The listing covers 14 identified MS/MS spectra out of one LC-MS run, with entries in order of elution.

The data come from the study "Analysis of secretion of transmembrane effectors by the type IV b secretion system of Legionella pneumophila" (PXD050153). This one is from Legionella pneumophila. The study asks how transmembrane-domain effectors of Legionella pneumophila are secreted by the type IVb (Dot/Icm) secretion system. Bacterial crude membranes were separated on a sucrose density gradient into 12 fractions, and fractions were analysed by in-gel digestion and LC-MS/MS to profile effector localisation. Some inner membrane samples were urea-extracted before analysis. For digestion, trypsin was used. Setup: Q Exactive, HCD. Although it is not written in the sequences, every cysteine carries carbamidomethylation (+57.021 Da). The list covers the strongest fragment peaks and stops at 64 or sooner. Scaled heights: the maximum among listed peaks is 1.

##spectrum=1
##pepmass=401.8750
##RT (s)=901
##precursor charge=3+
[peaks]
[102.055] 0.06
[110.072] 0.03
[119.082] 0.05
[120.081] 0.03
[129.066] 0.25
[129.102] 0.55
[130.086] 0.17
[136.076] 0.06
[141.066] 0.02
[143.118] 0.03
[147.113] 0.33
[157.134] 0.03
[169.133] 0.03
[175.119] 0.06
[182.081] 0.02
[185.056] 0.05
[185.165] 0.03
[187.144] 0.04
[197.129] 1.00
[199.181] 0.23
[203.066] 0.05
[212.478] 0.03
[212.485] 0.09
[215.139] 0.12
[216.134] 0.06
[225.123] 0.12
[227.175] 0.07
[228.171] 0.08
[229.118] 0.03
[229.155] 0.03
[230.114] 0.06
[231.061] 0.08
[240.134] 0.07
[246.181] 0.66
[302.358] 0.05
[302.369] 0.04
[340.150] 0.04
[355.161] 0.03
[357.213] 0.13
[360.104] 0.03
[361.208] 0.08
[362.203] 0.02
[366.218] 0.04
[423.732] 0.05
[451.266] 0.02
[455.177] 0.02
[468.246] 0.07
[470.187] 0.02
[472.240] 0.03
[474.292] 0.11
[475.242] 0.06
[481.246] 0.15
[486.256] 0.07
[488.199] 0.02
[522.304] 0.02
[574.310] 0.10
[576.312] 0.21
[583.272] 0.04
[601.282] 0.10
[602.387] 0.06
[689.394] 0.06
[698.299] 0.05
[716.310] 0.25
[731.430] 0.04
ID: EIDDEKIDVK
Probability correct: 99%
Calculated monoisotopic mass: 1202.6030 Da
Ions assigned:
- 246.181: y2
- 129.102: y1-H2O
- 147.113: y1
- 130.086: y1-NH3
- 481.246: y8++
- 357.213: y6-H2O++
- 215.139: a2
- 225.123: b2-H2O
- 474.292: y4
- 361.208: y3
- 228.171: y2-H2O
- 486.256: int. DEKI
- 102.055: a1
- 602.387: y5
- 423.732: y7++
- 366.218: y6++
- 731.430: y6
- 340.150: b3-H2O
- 360.104: int. DDE
- 472.240: y8-H2O++
- 229.155: y2-NH3
- 455.177: b4-H2O
- 488.199: int. DDEK

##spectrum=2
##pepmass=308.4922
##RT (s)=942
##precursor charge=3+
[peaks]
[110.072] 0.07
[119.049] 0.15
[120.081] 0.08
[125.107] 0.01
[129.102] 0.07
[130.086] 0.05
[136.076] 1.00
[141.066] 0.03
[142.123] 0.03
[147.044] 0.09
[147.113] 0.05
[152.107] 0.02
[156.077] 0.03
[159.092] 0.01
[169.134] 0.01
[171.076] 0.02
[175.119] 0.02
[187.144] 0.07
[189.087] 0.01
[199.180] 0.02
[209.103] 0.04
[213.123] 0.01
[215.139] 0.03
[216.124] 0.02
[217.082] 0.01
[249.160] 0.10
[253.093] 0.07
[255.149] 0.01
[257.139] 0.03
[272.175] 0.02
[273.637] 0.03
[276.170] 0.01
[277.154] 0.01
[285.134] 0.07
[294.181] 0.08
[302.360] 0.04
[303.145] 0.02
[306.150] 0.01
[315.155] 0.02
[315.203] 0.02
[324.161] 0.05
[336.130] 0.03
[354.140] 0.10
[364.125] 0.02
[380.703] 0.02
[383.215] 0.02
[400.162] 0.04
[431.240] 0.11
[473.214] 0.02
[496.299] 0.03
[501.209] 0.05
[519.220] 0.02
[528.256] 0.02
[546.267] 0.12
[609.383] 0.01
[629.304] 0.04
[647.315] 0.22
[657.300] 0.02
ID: YLTDHFK
Probability correct: 99%
Calculated monoisotopic mass: 922.4549 Da; Protein: Small ribosomal subunit protein uS15 (rpsO, Q5ZRV7); Protein's organism: Legionella pneumophila
Ions assigned:
- 136.076: Y immonium
- 647.315: y5
- 546.267: y4
- 431.240: y3
- 249.160: a2
- 354.140: int. TDH
- 120.081: F immonium
- 294.181: y2
- 110.072: H immonium
- 129.102: y1-H2O
- 187.144: int. LT-CO
- 253.093: int. DH
- 285.134: int. HF
- 324.161: y5++
- 501.209: int. TDHF
- 147.113: y1
- 130.086: y1-NH3
- 400.162: int. DHF
- 629.304: y5-H2O
- 336.130: int. TDH-H2O
- 273.637: y4++
- 215.139: int. LT
- 257.139: int. HF-CO
- 528.256: y4-H2O
- 380.703: y6++
- 315.155: y5-H2O++
- 216.124: y3++
- 277.154: b2
- 217.082: int. TD
- 189.087: int. TD-CO
- 276.170: y2-H2O

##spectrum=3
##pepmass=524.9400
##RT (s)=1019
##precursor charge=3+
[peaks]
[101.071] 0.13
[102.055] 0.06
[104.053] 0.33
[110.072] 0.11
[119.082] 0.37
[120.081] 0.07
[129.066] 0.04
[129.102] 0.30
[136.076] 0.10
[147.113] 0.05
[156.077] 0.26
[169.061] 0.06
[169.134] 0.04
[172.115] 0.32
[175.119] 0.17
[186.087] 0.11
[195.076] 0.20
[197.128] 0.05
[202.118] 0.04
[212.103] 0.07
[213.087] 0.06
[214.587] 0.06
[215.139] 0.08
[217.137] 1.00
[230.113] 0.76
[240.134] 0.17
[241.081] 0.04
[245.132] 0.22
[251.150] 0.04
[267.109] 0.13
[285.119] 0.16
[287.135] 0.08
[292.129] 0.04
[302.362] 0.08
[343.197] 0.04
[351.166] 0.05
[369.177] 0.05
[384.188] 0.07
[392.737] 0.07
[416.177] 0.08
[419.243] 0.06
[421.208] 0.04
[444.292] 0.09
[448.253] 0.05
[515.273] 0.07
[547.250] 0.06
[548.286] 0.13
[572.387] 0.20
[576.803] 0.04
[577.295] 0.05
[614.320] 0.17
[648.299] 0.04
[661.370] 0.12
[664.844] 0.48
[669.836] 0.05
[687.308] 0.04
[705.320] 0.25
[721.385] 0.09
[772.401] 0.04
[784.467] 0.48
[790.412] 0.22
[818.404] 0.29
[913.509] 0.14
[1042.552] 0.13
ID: MLTGQEEPDKGVIR
Probability correct: 99%
Calculated monoisotopic mass: 1571.7977 Da; Protein: Energy-dependent translational throttle protein EttA (ettA, A0A378K2R6); Protein's organism: Legionella pneumophila
Ions assigned:
- 217.137: a2
- 784.467: y7
- 664.844: y12++
- 104.053: M immonium
- 245.132: b2
- 572.387: y5
- 614.320: y11++
- 175.119: y1
- 913.509: y8
- 101.071: Q immonium
- 1042.552: y9
- 444.292: y4
- 721.385: y13++
- 416.177: int. TGQE
- 287.135: int. TGQ
- 392.737: y7++
- 102.055: E immonium
- 577.295: y10-NH3++
- 448.253: y8-H2O++
- 576.803: y10-H2O++

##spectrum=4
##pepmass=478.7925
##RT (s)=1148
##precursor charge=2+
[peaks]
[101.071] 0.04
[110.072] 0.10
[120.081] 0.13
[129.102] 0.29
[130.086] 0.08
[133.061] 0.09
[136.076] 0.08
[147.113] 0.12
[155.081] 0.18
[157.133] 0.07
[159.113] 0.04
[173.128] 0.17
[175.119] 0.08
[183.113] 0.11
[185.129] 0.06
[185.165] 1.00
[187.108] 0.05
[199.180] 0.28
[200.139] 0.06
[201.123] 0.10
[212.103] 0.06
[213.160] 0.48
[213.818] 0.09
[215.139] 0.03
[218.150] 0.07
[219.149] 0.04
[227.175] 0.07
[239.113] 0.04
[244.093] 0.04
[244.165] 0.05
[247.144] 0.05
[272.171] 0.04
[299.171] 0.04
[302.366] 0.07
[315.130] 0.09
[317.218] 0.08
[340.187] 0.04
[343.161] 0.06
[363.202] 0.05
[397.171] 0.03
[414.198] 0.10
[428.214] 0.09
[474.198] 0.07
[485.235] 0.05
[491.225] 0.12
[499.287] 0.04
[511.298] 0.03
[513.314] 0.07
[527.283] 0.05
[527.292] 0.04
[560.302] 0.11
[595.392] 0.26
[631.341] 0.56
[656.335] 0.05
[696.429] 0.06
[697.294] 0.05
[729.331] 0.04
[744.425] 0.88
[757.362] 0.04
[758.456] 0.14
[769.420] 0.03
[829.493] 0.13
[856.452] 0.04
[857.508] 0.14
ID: VLIANEVAK
Probability correct: 99%
Calculated monoisotopic mass: 955.5702 Da
Ions assigned:
- 185.165: a2
- 744.425: y7
- 631.341: y6
- 213.160: b2
- 129.102: y1-H2O
- 199.180: int. LI-CO
- 857.508: y8
- 147.113: y1
- 560.302: y5
- 414.198: int. ANEV
- 201.123: y2-NH3
- 315.130: int. ANE
- 428.214: int. IANE
- 317.218: y3
- 130.086: y1-NH3
- 218.150: y2
- 157.133: int. IA-CO
- 227.175: int. LI
- 200.139: y2-H2O
- 185.129: int. IA
- 343.161: int. NEV
- 244.093: int. NE
- 299.171: int. IAN

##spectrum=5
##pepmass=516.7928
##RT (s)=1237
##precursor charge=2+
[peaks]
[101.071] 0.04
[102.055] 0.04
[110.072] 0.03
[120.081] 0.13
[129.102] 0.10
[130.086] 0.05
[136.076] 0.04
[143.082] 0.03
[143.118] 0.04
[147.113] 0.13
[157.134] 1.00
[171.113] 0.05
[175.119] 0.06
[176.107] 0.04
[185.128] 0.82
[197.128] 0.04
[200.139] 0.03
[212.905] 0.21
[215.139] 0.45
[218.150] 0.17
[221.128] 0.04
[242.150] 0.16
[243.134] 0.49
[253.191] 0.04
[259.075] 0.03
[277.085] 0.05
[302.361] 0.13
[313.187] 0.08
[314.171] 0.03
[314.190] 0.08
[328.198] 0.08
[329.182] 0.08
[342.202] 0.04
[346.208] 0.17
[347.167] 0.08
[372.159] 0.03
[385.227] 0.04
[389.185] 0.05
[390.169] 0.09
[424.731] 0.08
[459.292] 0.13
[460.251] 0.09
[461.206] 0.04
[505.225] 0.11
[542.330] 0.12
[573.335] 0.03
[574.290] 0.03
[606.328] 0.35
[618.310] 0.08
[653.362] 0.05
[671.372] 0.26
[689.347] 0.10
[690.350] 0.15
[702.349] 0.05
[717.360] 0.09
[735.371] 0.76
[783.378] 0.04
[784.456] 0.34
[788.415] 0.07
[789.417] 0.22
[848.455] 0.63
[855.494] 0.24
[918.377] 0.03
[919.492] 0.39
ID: IAIEM(+15.99)IQAK
Probability correct: 99%
Calculated monoisotopic mass: 1031.5685 Da
Ions assigned:
- 157.134: a2
- 185.128: b2
- 735.371: y6
- 848.455: y7
- 243.134: int. IE
- 215.139: int. IE-CO
- 919.492: y8
- 606.328: y5
- 784.456: y7-CH4SO
- 671.372: y6-CH4SO
- 855.494: y8-CH4SO
- 218.150: y2
- 346.208: y3
- 242.150: int. IQ
- 459.292: y4
- 147.113: y1
- 542.330: y5-CH4SO
- 129.102: y1-H2O
- 390.169: int. IEM(+15.99)
- 717.360: y6-H2O
- 460.251: y8++
- 424.731: y7++
- 328.198: y3-H2O
- 329.182: y3-NH3
- 313.187: int. IQA
- 277.085: int. EM(+15.99)
- 389.185: int. M(+15.99)IQ
- 130.086: y1-NH3
- 102.055: E immonium
- 461.206: int. AIEM(+15.99)
- 101.071: Q immonium
- 259.075: int. EM(+15.99)-H2O
- 372.159: int. IEM(+15.99)-H2O
- 574.290: b5
- 314.171: int. AIE
- 200.139: y2-H2O

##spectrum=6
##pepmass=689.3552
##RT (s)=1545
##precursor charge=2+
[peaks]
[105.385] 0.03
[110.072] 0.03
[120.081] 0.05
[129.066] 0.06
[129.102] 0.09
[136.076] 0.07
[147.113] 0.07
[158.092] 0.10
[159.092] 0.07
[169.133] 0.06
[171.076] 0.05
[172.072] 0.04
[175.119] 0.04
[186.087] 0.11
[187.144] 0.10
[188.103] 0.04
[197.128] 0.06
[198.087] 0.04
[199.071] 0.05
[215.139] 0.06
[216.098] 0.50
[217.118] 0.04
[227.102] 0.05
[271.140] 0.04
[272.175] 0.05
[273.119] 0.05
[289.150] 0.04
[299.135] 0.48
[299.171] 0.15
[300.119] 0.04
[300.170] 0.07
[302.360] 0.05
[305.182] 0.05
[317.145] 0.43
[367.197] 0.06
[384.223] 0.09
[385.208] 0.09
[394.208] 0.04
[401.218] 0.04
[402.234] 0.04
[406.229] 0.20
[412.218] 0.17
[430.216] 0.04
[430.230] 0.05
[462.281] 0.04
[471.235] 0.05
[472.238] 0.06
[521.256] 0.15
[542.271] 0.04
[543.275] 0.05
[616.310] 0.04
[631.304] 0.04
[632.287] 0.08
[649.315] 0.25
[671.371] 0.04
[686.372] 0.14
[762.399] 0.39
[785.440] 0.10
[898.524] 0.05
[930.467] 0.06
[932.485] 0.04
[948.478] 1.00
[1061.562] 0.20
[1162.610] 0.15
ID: TNTIWIQDTGTK
Probability correct: 99%
Calculated monoisotopic mass: 1376.6936 Da
Ions assigned:
- 948.478: y8
- 216.098: b2
- 299.135: b3-H2O
- 317.145: b3
- 762.399: y7
- 649.315: y6
- 406.229: y4
- 1061.562: y9
- 412.218: b4-H2O
- 521.256: y5
- 1162.610: y10
- 187.144: int. TI-CO
- 129.102: y1-H2O
- 632.287: y6-NH3
- 159.092: W immonium
- 147.113: y1
- 300.170: int. IW
- 197.128: int. TI-H2O
- 215.139: int. TI
- 930.467: y8-H2O
- 305.182: y3
- 199.071: b2-NH3
- 272.175: int. IW-CO
- 430.230: b4
- 631.304: y6-H2O
- 198.087: b2-H2O
- 616.310: b5
- 289.150: a3
- 188.103: a2
- 401.218: int. TIW
- 402.234: a4
- 300.119: b3-NH3

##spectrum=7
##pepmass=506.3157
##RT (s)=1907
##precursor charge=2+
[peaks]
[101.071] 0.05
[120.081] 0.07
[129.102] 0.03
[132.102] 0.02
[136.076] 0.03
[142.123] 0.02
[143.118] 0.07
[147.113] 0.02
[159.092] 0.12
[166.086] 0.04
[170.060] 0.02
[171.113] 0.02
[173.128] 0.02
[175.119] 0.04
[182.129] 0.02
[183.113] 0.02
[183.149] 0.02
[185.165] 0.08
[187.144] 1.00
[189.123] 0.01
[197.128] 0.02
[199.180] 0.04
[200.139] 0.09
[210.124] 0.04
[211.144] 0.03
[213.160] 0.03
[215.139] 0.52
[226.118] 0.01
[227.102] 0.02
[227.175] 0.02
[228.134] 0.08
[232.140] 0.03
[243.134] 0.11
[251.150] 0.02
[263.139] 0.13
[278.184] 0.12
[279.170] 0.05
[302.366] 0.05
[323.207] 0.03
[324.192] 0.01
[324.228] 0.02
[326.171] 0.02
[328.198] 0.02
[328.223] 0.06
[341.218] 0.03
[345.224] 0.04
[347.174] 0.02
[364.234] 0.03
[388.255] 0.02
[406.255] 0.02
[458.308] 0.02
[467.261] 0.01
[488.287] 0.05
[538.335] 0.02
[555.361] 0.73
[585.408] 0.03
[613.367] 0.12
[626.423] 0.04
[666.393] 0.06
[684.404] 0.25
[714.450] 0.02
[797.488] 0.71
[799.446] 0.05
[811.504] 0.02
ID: TIIEPILGR
Probability correct: 99%
Calculated monoisotopic mass: 1010.6124 Da
Ions assigned:
- 187.144: a2
- 555.361: y5
- 797.488: y7
- 215.139: b2
- 684.404: y6
- 278.184: y5++
- 243.134: int. IE
- 143.118: int. LG-CO
- 328.223: b3
- 666.393: y6-H2O
- 345.224: y3
- 175.119: y1
- 199.180: int. II-CO
- 232.140: y2
- 211.144: int. PI
- 538.335: y5-NH3
- 183.149: int. PI-CO
- 227.102: int. EP
- 328.198: y3-NH3
- 171.113: int. LG
- 227.175: int. II
- 458.308: y4
- 324.228: int. PIL
- 197.128: b2-H2O

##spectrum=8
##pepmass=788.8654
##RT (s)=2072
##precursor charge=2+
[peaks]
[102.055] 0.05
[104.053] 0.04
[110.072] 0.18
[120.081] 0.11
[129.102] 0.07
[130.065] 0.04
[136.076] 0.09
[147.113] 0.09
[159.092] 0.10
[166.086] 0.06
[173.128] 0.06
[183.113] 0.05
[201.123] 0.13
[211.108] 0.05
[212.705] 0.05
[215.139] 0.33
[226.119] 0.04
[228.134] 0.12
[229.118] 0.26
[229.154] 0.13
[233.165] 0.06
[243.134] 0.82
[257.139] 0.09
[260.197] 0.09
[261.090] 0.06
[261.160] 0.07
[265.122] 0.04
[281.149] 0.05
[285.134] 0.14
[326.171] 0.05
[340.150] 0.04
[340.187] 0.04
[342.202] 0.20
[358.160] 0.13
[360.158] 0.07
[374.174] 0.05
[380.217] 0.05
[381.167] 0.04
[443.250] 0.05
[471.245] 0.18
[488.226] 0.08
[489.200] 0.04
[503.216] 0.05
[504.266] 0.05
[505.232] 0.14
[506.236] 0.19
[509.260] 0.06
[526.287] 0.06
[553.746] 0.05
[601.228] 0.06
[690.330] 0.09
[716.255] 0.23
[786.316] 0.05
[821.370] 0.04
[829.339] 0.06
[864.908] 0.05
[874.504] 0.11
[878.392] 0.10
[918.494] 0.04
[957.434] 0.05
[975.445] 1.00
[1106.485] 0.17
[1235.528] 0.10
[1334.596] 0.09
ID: IEVEMPGMGEEDIK
Probability correct: 99%
Calculated monoisotopic mass: 1575.7160 Da
Ions assigned:
- 975.445: y9
- 243.134: b2
- 215.139: a2
- 229.118: int. EV
- 342.202: b3
- 471.245: b4
- 1106.485: y10
- 358.160: int. EVE
- 201.123: int. EV-CO
- 878.392: y8
- 1235.528: y11
- 1334.596: y12
- 690.330: y6
- 260.197: y2
- 147.113: y1
- 488.226: y9++
- 360.158: int. VEM
- 129.102: y1-H2O
- 601.228: int. PGMGEE
- 261.090: int. EM
- 443.250: a4
- 957.434: y9-H2O
- 504.266: y4
- 211.108: int. EV-H2O
- 553.746: y10++
- 102.055: E immonium
- 340.150: int. EVE-H2O
- 489.200: int. EVEM
- 104.053: M immonium
- 821.370: y7

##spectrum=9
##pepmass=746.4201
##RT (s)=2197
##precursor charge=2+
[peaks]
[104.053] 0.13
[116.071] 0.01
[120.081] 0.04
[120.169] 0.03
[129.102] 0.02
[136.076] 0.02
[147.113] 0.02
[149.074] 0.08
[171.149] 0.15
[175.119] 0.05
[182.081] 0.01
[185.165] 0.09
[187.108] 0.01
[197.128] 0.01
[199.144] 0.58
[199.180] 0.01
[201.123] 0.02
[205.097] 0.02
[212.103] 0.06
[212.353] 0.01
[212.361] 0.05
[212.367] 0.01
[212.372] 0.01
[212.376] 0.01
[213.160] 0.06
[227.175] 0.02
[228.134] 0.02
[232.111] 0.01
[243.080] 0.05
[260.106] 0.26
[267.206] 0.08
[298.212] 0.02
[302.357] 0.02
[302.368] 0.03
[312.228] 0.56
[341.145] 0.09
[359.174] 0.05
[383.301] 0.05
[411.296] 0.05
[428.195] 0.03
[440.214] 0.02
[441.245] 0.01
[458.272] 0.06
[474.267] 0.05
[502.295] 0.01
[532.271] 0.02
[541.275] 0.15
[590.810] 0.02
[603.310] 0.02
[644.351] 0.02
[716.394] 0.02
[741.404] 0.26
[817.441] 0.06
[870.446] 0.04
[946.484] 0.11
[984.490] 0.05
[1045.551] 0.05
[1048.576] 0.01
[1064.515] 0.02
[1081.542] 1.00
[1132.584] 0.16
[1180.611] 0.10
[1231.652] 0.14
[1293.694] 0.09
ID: VVIVPNEPWPSVR
Probability correct: 99%
Calculated monoisotopic mass: 1490.8245 Da
Ions assigned:
- 1081.542: y9
- 199.144: b2
- 312.228: b3
- 741.404: y6
- 171.149: a2
- 541.275: y9++
- 1180.611: y10
- 341.145: int. PNE
- 185.165: int. VI-CO
- 1293.694: y11
- 458.272: y4
- 213.160: int. VI
- 212.103: int. PN
- 984.490: y8
- 411.296: b4
- 175.119: y1
- 383.301: a4
- 870.446: y7
- 590.810: y10++
- 440.214: int. VPNE
- 1064.515: y9-NH3
- 644.351: y5
- 532.271: y9-H2O++
- 197.128: int. VP
- 187.108: int. SV
- 441.245: y4-NH3

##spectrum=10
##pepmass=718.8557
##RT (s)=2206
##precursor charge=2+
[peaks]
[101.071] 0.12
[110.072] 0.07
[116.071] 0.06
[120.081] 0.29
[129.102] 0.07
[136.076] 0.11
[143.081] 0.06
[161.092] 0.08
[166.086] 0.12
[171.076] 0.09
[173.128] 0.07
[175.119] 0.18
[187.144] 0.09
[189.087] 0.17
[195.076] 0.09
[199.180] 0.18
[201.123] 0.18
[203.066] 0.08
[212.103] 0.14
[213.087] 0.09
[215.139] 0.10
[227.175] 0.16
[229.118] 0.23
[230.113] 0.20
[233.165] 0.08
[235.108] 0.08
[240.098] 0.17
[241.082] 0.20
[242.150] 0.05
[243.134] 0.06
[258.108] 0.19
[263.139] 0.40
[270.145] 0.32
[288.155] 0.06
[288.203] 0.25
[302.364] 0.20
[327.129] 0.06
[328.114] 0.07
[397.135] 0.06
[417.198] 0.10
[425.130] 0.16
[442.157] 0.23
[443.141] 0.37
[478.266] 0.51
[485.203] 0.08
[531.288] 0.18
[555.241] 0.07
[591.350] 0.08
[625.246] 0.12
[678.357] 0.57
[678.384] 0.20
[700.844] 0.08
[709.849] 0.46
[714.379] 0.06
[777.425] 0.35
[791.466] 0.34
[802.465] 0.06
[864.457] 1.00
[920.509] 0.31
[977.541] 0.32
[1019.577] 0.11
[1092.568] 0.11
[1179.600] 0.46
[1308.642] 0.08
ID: QESDLSVFNELR
Probability correct: 99%
Calculated monoisotopic mass: 1435.6943 Da
Ions assigned:
- 864.457: y7
- 678.357: y5
- 1179.600: y10
- 709.849: precursor-H2O++
- 443.141: b4-NH3
- 777.425: y6
- 977.541: y8
- 120.081: F immonium
- 288.203: y2
- 229.118: int. DL
- 442.157: b4-H2O
- 241.082: b2-NH3
- 230.113: a2
- 258.108: b2
- 531.288: y4
- 201.123: int. LS
- 175.119: y1
- 240.098: b2-H2O
- 101.071: a1
- 1092.568: y9
- 215.139: int. EL-CO
- 1308.642: y11
- 203.066: int. SD
- 173.128: int. LS-CO
- 328.114: b3-NH3
- 555.241: b5-H2O
- 327.129: b3-H2O
- 243.134: int. EL

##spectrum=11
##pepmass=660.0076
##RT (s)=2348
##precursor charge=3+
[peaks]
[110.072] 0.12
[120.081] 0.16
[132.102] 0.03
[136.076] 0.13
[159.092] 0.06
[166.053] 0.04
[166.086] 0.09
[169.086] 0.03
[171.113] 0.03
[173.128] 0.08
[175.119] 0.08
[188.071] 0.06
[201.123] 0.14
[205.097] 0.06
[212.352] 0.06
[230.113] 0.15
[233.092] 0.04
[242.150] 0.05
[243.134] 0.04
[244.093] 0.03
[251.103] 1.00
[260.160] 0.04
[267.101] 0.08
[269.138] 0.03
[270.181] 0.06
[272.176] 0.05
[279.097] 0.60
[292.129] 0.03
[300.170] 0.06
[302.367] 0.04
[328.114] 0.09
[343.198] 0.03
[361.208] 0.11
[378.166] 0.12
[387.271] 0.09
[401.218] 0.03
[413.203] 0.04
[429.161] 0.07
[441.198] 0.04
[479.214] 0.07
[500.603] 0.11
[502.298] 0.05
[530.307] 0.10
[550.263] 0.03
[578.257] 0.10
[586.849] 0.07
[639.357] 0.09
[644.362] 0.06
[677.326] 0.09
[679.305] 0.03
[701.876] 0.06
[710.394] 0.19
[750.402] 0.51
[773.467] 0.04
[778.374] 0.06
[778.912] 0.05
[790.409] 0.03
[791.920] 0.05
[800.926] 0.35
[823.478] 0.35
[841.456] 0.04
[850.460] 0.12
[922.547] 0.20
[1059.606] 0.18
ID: DYVTPDDIHVIAHDVLR
Probability correct: 99%
Calculated monoisotopic mass: 1976.9956 Da
Ions assigned:
- 251.103: a2
- 279.097: b2
- 750.402: y13++
- 823.478: y7
- 800.926: y14++
- 922.547: y8
- 710.394: y6
- 1059.606: y9
- 201.123: int. VT
- 136.076: Y immonium
- 378.166: b3
- 110.072: H immonium
- 850.460: y15++
- 530.307: y9++
- 578.257: int. PDDIH
- 677.326: int. PDDIHV
- 328.114: int. PDD
- 387.271: y3
- 639.357: y5
- 173.128: int. VT-CO
- 175.119: y1
- 429.161: int. TPDD
- 479.214: b4
- 586.849: y10++
- 701.876: y12++
- 644.362: y11++
- 791.920: y14-H2O++
- 502.298: y4
- 441.198: int. PDDI
- 413.203: int. VTPD
- 841.456: y15-H2O++

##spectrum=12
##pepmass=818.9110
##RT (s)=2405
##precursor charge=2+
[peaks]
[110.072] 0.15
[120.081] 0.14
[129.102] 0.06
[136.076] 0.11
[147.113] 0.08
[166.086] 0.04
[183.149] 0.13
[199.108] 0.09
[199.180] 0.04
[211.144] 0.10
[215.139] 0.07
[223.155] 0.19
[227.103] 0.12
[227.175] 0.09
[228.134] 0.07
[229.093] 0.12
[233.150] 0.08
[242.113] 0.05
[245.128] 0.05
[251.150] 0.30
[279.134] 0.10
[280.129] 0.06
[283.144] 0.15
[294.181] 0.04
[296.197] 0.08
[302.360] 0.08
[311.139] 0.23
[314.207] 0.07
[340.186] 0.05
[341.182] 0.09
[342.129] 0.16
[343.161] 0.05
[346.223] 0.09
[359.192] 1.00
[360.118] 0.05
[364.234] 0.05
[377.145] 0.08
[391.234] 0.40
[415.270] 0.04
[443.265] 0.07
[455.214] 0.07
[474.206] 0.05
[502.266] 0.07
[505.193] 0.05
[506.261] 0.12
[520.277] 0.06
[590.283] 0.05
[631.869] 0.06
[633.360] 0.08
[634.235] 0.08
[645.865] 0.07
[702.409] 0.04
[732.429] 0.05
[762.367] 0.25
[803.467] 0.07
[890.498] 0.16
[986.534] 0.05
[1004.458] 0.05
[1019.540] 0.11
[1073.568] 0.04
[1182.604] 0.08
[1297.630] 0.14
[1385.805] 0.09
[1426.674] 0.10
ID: LPEDYESAVLEPFK
Probability correct: 99%
Calculated monoisotopic mass: 1635.8032 Da
Ions assigned:
- 391.234: y3
- 762.367: y13++
- 342.129: int. PED
- 890.498: y8
- 1297.630: y11
- 120.081: F immonium
- 183.149: a2
- 1019.540: y9
- 136.076: Y immonium
- 211.144: b2
- 1426.674: y12
- 633.360: y5
- 1182.604: y10
- 634.235: int. PEDYE
- 147.113: y1
- 502.266: y4-H2O
- 803.467: y7
- 455.214: b4
- 520.277: y4
- 129.102: y1-H2O
- 732.429: y6
- 340.186: b3
- 1004.458: b9
- 505.193: int. PEDY
- 294.181: y2

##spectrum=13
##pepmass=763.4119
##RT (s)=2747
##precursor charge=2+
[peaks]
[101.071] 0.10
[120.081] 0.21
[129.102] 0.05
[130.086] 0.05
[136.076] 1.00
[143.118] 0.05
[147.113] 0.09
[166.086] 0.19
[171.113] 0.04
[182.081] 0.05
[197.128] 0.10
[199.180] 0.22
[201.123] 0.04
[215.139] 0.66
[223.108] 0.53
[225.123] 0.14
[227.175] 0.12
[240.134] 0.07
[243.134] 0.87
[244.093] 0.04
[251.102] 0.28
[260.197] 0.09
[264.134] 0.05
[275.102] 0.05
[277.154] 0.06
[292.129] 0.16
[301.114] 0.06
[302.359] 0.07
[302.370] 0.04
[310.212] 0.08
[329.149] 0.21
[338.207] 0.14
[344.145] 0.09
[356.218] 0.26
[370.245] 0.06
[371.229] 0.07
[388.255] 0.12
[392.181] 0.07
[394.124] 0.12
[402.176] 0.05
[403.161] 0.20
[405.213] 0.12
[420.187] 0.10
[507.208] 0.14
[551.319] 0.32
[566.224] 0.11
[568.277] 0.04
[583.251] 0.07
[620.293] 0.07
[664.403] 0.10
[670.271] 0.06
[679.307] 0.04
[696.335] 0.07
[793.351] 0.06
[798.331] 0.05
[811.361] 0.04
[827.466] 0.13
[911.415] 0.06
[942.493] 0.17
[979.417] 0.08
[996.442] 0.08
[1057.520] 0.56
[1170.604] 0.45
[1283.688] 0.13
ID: ELIIDDYIYQIK
Probability correct: 99%
Calculated monoisotopic mass: 1524.8076 Da
Ions assigned:
- 136.076: Y immonium
- 243.134: b2
- 215.139: a2
- 1057.520: y8
- 1170.604: y9
- 551.319: y4
- 356.218: b3
- 199.180: int. LI-CO
- 942.493: y7
- 292.129: int. YQ
- 225.123: b2-H2O
- 338.207: b3-H2O
- 507.208: int. IDDY
- 827.466: y6
- 1283.688: y10
- 405.213: int. IYQ
- 227.175: int. LI
- 388.255: y3
- 394.124: int. DDY
- 101.071: Q immonium
- 664.403: y5
- 260.197: y2
- 147.113: y1
- 344.145: int. IDD
- 392.181: int. DYI
- 371.229: y3-NH3
- 370.245: y3-H2O
- 277.154: int. YI
- 129.102: y1-H2O
- 130.086: y1-NH3
- 264.134: int. YQ-CO
- 568.277: int. YIYQ

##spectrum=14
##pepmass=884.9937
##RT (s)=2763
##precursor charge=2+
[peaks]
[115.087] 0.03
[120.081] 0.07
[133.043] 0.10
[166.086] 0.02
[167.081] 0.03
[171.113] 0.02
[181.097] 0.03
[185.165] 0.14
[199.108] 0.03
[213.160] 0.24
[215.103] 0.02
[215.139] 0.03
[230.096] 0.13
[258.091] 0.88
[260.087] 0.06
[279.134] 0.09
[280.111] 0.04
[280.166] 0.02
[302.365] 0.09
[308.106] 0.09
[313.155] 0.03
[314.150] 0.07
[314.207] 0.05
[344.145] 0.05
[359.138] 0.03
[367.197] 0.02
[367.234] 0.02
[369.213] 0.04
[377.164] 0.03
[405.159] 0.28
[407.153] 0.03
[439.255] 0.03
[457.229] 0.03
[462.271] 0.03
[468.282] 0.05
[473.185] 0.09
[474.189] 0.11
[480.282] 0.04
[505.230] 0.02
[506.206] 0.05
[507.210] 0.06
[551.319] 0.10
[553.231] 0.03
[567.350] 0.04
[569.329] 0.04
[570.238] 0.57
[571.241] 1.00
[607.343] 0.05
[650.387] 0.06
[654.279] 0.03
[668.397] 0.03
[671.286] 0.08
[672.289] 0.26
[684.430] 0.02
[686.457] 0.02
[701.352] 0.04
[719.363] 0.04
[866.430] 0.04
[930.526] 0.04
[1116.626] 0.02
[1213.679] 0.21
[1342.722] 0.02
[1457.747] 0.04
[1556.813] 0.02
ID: VLVDEPSVEDTIAILR
Probability correct: 90%
Calculated monoisotopic mass: 1767.9618 Da; Protein: Chaperone protein ClpB (clpB, A0AAN5PKD1); Protein's organism: Legionella pneumophila
Ions assigned:
- 213.160: b2
- 1213.679: y11
- 185.165: a2
- 607.343: y11++
- 1457.747: y13
- 930.526: y8
- 1342.722: y12
- 1116.626: y10
- 686.457: y6
- 1556.813: y14